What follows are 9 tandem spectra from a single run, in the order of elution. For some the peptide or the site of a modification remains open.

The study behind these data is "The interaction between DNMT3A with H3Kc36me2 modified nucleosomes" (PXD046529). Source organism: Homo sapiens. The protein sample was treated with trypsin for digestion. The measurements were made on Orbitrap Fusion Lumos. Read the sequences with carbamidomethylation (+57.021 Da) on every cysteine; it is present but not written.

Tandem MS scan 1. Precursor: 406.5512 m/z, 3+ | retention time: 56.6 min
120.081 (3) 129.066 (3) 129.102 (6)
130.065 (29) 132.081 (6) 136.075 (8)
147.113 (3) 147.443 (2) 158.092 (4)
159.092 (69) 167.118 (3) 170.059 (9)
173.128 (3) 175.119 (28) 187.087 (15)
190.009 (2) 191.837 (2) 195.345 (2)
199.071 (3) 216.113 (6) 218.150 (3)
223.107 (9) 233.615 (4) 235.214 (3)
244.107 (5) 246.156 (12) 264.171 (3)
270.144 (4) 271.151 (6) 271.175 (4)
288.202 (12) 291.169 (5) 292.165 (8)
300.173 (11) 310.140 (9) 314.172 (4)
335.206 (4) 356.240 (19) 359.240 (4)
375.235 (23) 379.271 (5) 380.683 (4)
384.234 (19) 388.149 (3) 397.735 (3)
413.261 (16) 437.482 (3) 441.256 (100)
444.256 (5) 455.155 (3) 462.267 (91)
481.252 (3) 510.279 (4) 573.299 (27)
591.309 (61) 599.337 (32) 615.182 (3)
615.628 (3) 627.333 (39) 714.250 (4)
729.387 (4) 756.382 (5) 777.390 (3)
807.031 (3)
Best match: RGGLGWESSLR
Confidence in the match: 99%
Could also be: nothing close
Fragment ions:
120.081 (3)(none) 129.066 (3)(none) 129.102 (6)(none)
130.065 (29)(none) 132.081 (6)(none) 136.075 (8)(none)
147.113 (3)(none) 147.443 (2)(none) 158.092 (4)(y1-NH3)
159.092 (69)(imm. W) 167.118 (3)(none) 170.059 (9)(none)
173.128 (3)(none) 175.119 (28)(y1) 187.087 (15)(none)
190.009 (2)(none) 191.837 (2)(none) 195.345 (2)(none)
199.071 (3)(none) 216.113 (6)(internal GW-CO) 218.150 (3)(none)
223.107 (9)(none) 233.615 (4)(none) 235.214 (3)(none)
244.107 (5)(internal GW) 246.156 (12)(none) 264.171 (3)(none)
270.144 (4)(none) 271.151 (6)(b3) 271.175 (4)(y2-NH3)
288.202 (12)(y2) 291.169 (5)(none) 292.165 (8)(none)
300.173 (11)(none) 310.140 (9)(none) 314.172 (4)(b6++)
335.206 (4)(none) 356.240 (19)(a4) 359.240 (4)(none)
375.235 (23)(y3) 379.271 (5)(none) 380.683 (4)(y6-NH3++)
384.234 (19)(b4) 388.149 (3)(none) 397.735 (3)(none)
413.261 (16)(a5) 437.482 (3)(none) 441.256 (100)(b5)
444.256 (5)(y4-H2O) 455.155 (3)(none) 462.267 (91)(y4)
481.252 (3)(none) 510.279 (4)(none) 573.299 (27)(y5-H2O)
591.309 (61)(y5) 599.337 (32)(a6) 615.182 (3)(none)
615.628 (3)(none) 627.333 (39)(b6) 714.250 (4)(none)
729.387 (4)(none) 756.382 (5)(b7) 777.390 (3)(y6)
807.031 (3)(none)

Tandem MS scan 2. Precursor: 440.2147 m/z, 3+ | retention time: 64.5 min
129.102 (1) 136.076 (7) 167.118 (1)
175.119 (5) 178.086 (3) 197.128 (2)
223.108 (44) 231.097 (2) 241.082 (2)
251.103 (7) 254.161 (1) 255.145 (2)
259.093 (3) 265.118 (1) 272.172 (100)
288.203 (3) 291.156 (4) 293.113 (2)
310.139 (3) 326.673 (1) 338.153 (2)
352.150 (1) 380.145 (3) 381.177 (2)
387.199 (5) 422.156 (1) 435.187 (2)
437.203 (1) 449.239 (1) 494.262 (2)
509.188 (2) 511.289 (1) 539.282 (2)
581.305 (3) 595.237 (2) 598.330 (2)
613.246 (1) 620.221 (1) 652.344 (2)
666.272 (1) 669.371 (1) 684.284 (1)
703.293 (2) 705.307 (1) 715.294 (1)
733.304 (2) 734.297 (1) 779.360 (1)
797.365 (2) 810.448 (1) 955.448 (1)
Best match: SYEEE[Dehydrated]LAKDPR
Confidence in the match: 80%
Could also be: something unlisted - 20%
Fragment ions:
129.102 (1)(none) 136.076 (7)(imm. Y) 167.118 (1)(none)
175.119 (5)(y1) 178.086 (3)(none) 197.128 (2)(none)
223.108 (44)(a2) 231.097 (2)(internal EE-CO) 241.082 (2)(internal EE[Dehydrated])
251.103 (7)(b2) 254.161 (1)(y2-H2O) 255.145 (2)(y2-NH3)
259.093 (3)(internal EE) 265.118 (1)(internal YE-CO) 272.172 (100)(y2)
288.203 (3)(none) 291.156 (4)(none) 293.113 (2)(internal YE)
310.139 (3)(none) 326.673 (1)(none) 338.153 (2)(none)
352.150 (1)(a3) 380.145 (3)(b3) 381.177 (2)(none)
387.199 (5)(y3) 422.156 (1)(internal YEE) 435.187 (2)(none)
437.203 (1)(none) 449.239 (1)(none) 494.262 (2)(none)
509.188 (2)(b4) 511.289 (1)(none) 539.282 (2)(none)
581.305 (3)(none) 595.237 (2)(none) 598.330 (2)(none)
613.246 (1)(none) 620.221 (1)(b5) 652.344 (2)(none)
666.272 (1)(none) 669.371 (1)(none) 684.284 (1)(none)
703.293 (2)(none) 705.307 (1)(a6) 715.294 (1)(b6-H2O)
733.304 (2)(b6) 734.297 (1)(none) 779.360 (1)(none)
797.365 (2)(none) 810.448 (1)(y7) 955.448 (1)(none)

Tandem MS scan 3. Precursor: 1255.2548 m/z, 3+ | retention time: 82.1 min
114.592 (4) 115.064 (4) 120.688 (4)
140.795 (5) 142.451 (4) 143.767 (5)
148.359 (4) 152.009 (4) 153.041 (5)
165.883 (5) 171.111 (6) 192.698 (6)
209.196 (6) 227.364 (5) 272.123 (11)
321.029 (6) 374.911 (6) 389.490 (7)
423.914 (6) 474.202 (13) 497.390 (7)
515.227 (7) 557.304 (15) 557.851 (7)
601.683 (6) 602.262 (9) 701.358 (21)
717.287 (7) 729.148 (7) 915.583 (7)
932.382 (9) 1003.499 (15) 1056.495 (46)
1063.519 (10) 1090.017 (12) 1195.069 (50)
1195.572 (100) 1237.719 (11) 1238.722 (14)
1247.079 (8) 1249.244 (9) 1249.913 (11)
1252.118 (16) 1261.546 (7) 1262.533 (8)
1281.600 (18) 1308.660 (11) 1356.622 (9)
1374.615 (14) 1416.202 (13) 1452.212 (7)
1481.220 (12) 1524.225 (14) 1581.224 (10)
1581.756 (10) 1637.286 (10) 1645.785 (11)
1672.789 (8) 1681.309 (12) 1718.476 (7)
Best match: unknown

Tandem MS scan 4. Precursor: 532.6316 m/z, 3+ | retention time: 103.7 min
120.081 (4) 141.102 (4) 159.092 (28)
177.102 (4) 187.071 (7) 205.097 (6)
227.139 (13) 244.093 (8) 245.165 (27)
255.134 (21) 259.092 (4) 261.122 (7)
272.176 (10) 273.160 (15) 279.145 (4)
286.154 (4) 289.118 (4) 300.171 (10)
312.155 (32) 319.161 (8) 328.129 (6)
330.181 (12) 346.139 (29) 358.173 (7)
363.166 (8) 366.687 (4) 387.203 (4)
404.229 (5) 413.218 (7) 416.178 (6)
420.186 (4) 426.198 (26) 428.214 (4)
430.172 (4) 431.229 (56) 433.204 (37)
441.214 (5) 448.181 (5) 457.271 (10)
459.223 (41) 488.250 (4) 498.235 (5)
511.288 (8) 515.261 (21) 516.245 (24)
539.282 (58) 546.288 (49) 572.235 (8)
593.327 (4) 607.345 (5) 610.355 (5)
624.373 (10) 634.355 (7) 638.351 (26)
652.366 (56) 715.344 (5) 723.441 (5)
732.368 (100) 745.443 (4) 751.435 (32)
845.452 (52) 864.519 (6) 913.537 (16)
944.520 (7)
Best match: IEE[Dehydrated]GKLVIWINGDK
Confidence in the match: 40%
Could also be: IE[Dehydrated]EGKLVIWINGDK - 40%; something unlisted - 20%
Positional isomers that this scan does not fully resolve.
Fragment ions under the best match:
120.081 (4)(none) 141.102 (4)(none) 159.092 (28)(imm. W)
177.102 (4)(none) 187.071 (7)(none) 205.097 (6)(none)
227.139 (13)(none) 244.093 (8)(none) 245.165 (27)(none)
255.134 (21)(none) 259.092 (4)(none) 261.122 (7)(none)
272.176 (10)(internal IW-CO) 273.160 (15)(none) 279.145 (4)(none)
286.154 (4)(none) 289.118 (4)(none) 300.171 (10)(internal IW)
312.155 (32)(none) 319.161 (8)(y3) 328.129 (6)(none)
330.181 (12)(none) 346.139 (29)(none) 358.173 (7)(y6-NH3++)
363.166 (8)(none) 366.687 (4)(y6++) 387.203 (4)(none)
404.229 (5)(none) 413.218 (7)(none) 416.178 (6)(y4-NH3)
420.186 (4)(none) 426.198 (26)(internal EE[Dehydrated]GK) 428.214 (4)(none)
430.172 (4)(none) 431.229 (56)(none) 433.204 (37)(y4)
441.214 (5)(none) 448.181 (5)(none) 457.271 (10)(none)
459.223 (41)(none) 488.250 (4)(none) 498.235 (5)(none)
511.288 (8)(a5) 515.261 (21)(none) 516.245 (24)(none)
539.282 (58)(b5) 546.288 (49)(y5) 572.235 (8)(none)
593.327 (4)(none) 607.345 (5)(none) 610.355 (5)(none)
624.373 (10)(a6) 634.355 (7)(b6-H2O) 638.351 (26)(none)
652.366 (56)(b6) 715.344 (5)(y6-NH3) 723.441 (5)(a7)
732.368 (100)(y6) 745.443 (4)(none) 751.435 (32)(b7)
845.452 (52)(y7) 864.519 (6)(b8) 913.537 (16)(none)
944.520 (7)(y8)

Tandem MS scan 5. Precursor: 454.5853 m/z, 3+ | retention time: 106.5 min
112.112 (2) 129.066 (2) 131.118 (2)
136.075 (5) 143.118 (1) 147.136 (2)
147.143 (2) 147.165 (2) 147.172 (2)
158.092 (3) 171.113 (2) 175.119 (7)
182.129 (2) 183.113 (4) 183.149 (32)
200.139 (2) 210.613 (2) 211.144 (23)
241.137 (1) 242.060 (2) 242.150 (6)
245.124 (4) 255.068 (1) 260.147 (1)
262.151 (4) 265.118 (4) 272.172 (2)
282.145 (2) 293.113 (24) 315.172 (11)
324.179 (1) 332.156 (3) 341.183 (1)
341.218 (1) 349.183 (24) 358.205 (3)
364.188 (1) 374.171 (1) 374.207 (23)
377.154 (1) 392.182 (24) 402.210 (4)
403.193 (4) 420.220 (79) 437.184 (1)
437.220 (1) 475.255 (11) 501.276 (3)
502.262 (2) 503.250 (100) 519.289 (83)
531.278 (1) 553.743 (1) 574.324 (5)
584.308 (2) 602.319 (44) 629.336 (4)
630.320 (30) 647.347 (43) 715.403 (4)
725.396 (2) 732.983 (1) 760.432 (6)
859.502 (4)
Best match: [Delta:H(2)C(2)]-AIYEVLQVASSR
Confidence in the match: 90%
Could also be: nothing close
Fragment ions:
112.112 (2)(none) 129.066 (2)(none) 131.118 (2)(none)
136.075 (5)(imm. Y) 143.118 (1)(internal VA-CO) 147.136 (2)(none)
147.143 (2)(none) 147.165 (2)(none) 147.172 (2)(none)
158.092 (3)(y1-NH3) 171.113 (2)(internal VA) 175.119 (7)(y1)
182.129 (2)(none) 183.113 (4)(none) 183.149 (32)(a2)
200.139 (2)(none) 210.613 (2)(y4++) 211.144 (23)(b2)
241.137 (1)(none) 242.060 (2)(none) 242.150 (6)(internal LQ)
245.124 (4)(y2-NH3) 255.068 (1)(none) 260.147 (1)(y5++)
262.151 (4)(y2) 265.118 (4)(internal YE-CO) 272.172 (2)(none)
282.145 (2)(none) 293.113 (24)(internal YE) 315.172 (11)(y6-H2O++)
324.179 (1)(y6++) 332.156 (3)(y3-NH3) 341.183 (1)(none)
341.218 (1)(internal VLQ) 349.183 (24)(y3) 358.205 (3)(none)
364.188 (1)(none) 374.171 (1)(internal YEV-H2O) 374.207 (23)(b3)
377.154 (1)(none) 392.182 (24)(internal YEV) 402.210 (4)(y4-H2O)
403.193 (4)(y4-NH3) 420.220 (79)(y4) 437.184 (1)(none)
437.220 (1)(none) 475.255 (11)(a4) 501.276 (3)(y5-H2O)
502.262 (2)(y5-NH3) 503.250 (100)(b4) 519.289 (83)(y5)
531.278 (1)(none) 553.743 (1)(none) 574.324 (5)(a5)
584.308 (2)(b5-H2O) 602.319 (44)(b5) 629.336 (4)(y6-H2O)
630.320 (30)(y6-NH3) 647.347 (43)(y6) 715.403 (4)(b6)
725.396 (2)(none) 732.983 (1)(none) 760.432 (6)(y7)
859.502 (4)(y8)

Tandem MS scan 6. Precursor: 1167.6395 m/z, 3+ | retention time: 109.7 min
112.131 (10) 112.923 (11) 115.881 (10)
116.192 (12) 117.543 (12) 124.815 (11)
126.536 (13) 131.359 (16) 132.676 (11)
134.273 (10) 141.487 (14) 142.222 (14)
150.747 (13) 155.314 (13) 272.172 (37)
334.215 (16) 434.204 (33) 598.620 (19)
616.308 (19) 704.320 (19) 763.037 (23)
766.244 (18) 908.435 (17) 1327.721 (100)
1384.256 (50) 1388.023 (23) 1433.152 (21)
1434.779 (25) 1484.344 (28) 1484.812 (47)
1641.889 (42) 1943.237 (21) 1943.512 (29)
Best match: VNYGVTVLPTFKGQPSKPFVGVLSAGINAASPNK[Acetyl] isolated at M+1
Confidence in the match: 35%
Could also be: VNYGVTVLPTFKGQPSK[Acetyl]PFVGVLSAGINAASPNK isolated at M+1 - 15%; VNYGVTVLPTFK[Acetyl]GQPSKPFVGVLSAGINAASPNK isolated at M+1 - 10%; something unlisted - 40%
Positional isomers that this scan does not fully resolve.
Fragment ions under the best match:
112.131 (10)(none) 112.923 (11)(none) 115.881 (10)(none)
116.192 (12)(none) 117.543 (12)(none) 124.815 (11)(none)
126.536 (13)(none) 131.359 (16)(none) 132.676 (11)(none)
134.273 (10)(none) 141.487 (14)(none) 142.222 (14)(none)
150.747 (13)(none) 155.314 (13)(none) 272.172 (37)(none)
334.215 (16)(none) 434.204 (33)(b4) 598.620 (19)(none)
616.308 (19)(b6-H2O) 704.320 (19)(none) 763.037 (23)(none)
766.244 (18)(none) 908.435 (17)(none) 1327.721 (100)(y26++)
1384.256 (50)(y27++) 1388.023 (23)(none) 1433.152 (21)(none)
1434.779 (25)(none) 1484.344 (28)(y29++) 1484.812 (47)(none)
1641.889 (42)(none) 1943.237 (21)(none) 1943.512 (29)(none)

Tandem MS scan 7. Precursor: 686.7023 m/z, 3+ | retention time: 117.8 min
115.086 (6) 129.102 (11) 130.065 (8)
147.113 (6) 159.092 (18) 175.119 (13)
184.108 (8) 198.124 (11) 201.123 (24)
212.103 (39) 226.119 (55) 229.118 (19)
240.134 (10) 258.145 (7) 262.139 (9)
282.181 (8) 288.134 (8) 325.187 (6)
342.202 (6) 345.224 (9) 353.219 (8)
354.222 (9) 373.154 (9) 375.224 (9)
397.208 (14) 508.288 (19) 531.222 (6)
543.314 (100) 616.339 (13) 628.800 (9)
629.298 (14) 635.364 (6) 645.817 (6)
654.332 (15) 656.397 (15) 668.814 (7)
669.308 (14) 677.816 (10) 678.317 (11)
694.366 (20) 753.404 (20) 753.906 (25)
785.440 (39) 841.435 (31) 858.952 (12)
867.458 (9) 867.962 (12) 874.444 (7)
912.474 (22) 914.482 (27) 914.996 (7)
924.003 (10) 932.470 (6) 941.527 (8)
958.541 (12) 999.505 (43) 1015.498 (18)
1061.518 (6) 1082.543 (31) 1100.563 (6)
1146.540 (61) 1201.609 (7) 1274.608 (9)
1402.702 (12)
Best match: DLLPNPPKT[Dehydrated]WEEIPALDK
Confidence in the match: 40%
Could also be: something unlisted - 60%
Fragment ions:
115.086 (6)(none) 129.102 (11)(y1-H2O) 130.065 (8)(none)
147.113 (6)(y1) 159.092 (18)(imm. W) 175.119 (13)(none)
184.108 (8)(none) 198.124 (11)(none) 201.123 (24)(a2)
212.103 (39)(none) 226.119 (55)(none) 229.118 (19)(b2)
240.134 (10)(none) 258.145 (7)(none) 262.139 (9)(y2)
282.181 (8)(internal IPA) 288.134 (8)(none) 325.187 (6)(internal LPN)
342.202 (6)(b3) 345.224 (9)(none) 353.219 (8)(none)
354.222 (9)(none) 373.154 (9)(none) 375.224 (9)(y3)
397.208 (14)(internal PALD) 508.288 (19)(none) 531.222 (6)(none)
543.314 (100)(y5) 616.339 (13)(none) 628.800 (9)(none)
629.298 (14)(none) 635.364 (6)(none) 645.817 (6)(none)
654.332 (15)(none) 656.397 (15)(y6) 668.814 (7)(none)
669.308 (14)(none) 677.816 (10)(none) 678.317 (11)(none)
694.366 (20)(none) 753.404 (20)(y13++) 753.906 (25)(y13++ isotope)
785.440 (39)(y7) 841.435 (31)(none) 858.952 (12)(y15++)
867.458 (9)(none) 867.962 (12)(none) 874.444 (7)(none)
912.474 (22)(none) 914.482 (27)(y8) 914.996 (7)(none)
924.003 (10)(none) 932.470 (6)(none) 941.527 (8)(none)
958.541 (12)(b9) 999.505 (43)(none) 1015.498 (18)(none)
1061.518 (6)(none) 1082.543 (31)(y9-H2O) 1100.563 (6)(y9)
1146.540 (61)(none) 1201.609 (7)(none) 1274.608 (9)(none)
1402.702 (12)(b12)

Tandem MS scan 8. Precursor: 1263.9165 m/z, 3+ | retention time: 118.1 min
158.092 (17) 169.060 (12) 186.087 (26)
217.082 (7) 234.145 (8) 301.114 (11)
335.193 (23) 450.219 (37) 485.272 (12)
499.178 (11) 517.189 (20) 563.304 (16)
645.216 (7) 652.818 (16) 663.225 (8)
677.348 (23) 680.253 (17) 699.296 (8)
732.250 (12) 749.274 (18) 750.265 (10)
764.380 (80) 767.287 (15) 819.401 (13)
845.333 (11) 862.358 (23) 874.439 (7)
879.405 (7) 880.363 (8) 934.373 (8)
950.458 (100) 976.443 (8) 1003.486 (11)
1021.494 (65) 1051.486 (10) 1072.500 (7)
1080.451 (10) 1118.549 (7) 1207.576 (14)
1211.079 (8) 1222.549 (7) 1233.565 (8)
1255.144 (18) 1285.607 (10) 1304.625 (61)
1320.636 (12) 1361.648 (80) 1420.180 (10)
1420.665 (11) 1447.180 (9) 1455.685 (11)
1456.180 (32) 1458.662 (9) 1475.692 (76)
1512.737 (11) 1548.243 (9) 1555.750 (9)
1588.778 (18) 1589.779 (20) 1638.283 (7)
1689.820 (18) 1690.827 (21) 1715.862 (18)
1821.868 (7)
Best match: NADTDYSIAEAAFNKGETAMTINGPWAWSNIDTSK
Confidence in the match: 99%
Could also be: nothing close
Fragment ions:
158.092 (17)(a2) 169.060 (12)(b2-NH3) 186.087 (26)(b2)
217.082 (7)(internal DT) 234.145 (8)(y2) 301.114 (11)(b3)
335.193 (23)(y3) 450.219 (37)(y4) 485.272 (12)(none)
499.178 (11)(b5-H2O) 517.189 (20)(b5) 563.304 (16)(y5)
645.216 (7)(none) 652.818 (16)(y11++) 663.225 (8)(b6-NH3)
677.348 (23)(y6) 680.253 (17)(b6) 699.296 (8)(none)
732.250 (12)(none) 749.274 (18)(b7-H2O) 750.265 (10)(b7-NH3)
764.380 (80)(y7) 767.287 (15)(b7) 819.401 (13)(none)
845.333 (11)(none) 862.358 (23)(b8-H2O) 874.439 (7)(none)
879.405 (7)(none) 880.363 (8)(b8) 934.373 (8)(b9-NH3)
950.458 (100)(y8) 976.443 (8)(b19-H2O++) 1003.486 (11)(y9-H2O)
1021.494 (65)(y9) 1051.486 (10)(none) 1072.500 (7)(none)
1080.451 (10)(b10) 1118.549 (7)(none) 1207.576 (14)(y10)
1211.079 (8)(y22++) 1222.549 (7)(none) 1233.565 (8)(none)
1255.144 (18)(none) 1285.607 (10)(none) 1304.625 (61)(y11)
1320.636 (12)(none) 1361.648 (80)(y12) 1420.180 (10)(y26++)
1420.665 (11)(none) 1447.180 (9)(y27-NH3++) 1455.685 (11)(y27++)
1456.180 (32)(y27++ isotope) 1458.662 (9)(y13-NH3) 1475.692 (76)(y13)
1512.737 (11)(none) 1548.243 (9)(none) 1555.750 (9)(y29++)
1588.778 (18)(y14) 1589.779 (20)(y14 isotope) 1638.283 (7)(none)
1689.820 (18)(y15) 1690.827 (21)(y15 isotope) 1715.862 (18)(none)
1821.868 (7)(none)

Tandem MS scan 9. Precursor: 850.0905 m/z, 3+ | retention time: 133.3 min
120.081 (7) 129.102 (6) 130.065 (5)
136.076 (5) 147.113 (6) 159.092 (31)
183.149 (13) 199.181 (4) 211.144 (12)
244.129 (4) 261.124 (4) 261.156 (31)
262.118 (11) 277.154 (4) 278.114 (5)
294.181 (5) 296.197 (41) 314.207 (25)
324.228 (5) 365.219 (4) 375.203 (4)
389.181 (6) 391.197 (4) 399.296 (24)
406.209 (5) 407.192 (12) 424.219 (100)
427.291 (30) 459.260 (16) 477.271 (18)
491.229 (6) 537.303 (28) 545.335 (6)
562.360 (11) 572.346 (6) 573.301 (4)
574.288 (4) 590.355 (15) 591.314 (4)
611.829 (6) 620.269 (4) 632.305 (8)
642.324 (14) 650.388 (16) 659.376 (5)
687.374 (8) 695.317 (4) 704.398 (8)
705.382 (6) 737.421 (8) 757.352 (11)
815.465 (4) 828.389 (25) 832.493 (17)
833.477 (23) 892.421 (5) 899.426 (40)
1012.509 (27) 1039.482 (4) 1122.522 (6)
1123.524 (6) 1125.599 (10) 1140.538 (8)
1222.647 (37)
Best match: FNLQEPYFTWPLIAADGGYAFK
Confidence in the match: 99%
Could also be: nothing close
Fragment ions:
120.081 (7)(imm. F) 129.102 (6)(y1-H2O) 130.065 (5)(none)
136.076 (5)(imm. Y) 147.113 (6)(y1) 159.092 (31)(imm. W)
183.149 (13)(none) 199.181 (4)(none) 211.144 (12)(none)
244.129 (4)(none) 261.124 (4)(none) 261.156 (31)(none)
262.118 (11)(b2) 277.154 (4)(y2-NH3) 278.114 (5)(internal GGY)
294.181 (5)(y2) 296.197 (41)(none) 314.207 (25)(none)
324.228 (5)(internal PLI) 365.219 (4)(y3) 375.203 (4)(b3)
389.181 (6)(none) 391.197 (4)(none) 399.296 (24)(none)
406.209 (5)(none) 407.192 (12)(none) 424.219 (100)(none)
427.291 (30)(none) 459.260 (16)(none) 477.271 (18)(none)
491.229 (6)(none) 537.303 (28)(none) 545.335 (6)(none)
562.360 (11)(none) 572.346 (6)(none) 573.301 (4)(none)
574.288 (4)(none) 590.355 (15)(none) 591.314 (4)(none)
611.829 (6)(y12++) 620.269 (4)(none) 632.305 (8)(b5)
642.324 (14)(y6) 650.388 (16)(none) 659.376 (5)(none)
687.374 (8)(none) 695.317 (4)(internal PYFTW) 704.398 (8)(none)
705.382 (6)(none) 737.421 (8)(none) 757.352 (11)(y7)
815.465 (4)(none) 828.389 (25)(y8) 832.493 (17)(none)
833.477 (23)(none) 892.421 (5)(b7) 899.426 (40)(y9)
1012.509 (27)(y10) 1039.482 (4)(b8) 1122.522 (6)(b9-H2O)
1123.524 (6)(b9-H2O isotope) 1125.599 (10)(y11) 1140.538 (8)(b9)
1222.647 (37)(y12)